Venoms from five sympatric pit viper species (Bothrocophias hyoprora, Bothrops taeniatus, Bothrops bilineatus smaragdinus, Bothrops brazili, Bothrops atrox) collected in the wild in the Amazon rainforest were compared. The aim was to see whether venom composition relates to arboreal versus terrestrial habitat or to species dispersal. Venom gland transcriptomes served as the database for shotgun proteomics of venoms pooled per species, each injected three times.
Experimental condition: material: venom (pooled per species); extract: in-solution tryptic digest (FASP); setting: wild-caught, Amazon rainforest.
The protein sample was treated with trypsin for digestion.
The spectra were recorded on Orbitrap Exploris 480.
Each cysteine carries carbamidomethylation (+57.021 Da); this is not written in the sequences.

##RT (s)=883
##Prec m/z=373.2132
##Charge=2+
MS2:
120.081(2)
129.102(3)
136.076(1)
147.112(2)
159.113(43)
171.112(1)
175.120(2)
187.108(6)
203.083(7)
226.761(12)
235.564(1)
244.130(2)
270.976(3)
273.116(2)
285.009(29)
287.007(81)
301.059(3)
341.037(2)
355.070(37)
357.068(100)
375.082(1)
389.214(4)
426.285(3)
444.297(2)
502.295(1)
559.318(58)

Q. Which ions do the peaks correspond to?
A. 389.214 [y3 +VRD]; 502.295 [y4 +I]; 559.318 [y5 +G]; 187.108 [b2 +SV]; 244.130 [b3 +G]; 273.116 [y2-NH3]; 159.113 [a2]; 426.285 [internal GIVR]

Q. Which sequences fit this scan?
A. SVGIVRD [0.85] / another sequence or form [0.15]

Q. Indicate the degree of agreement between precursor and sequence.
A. Error in ppm: -1.5 (calculated m/z 373.2138).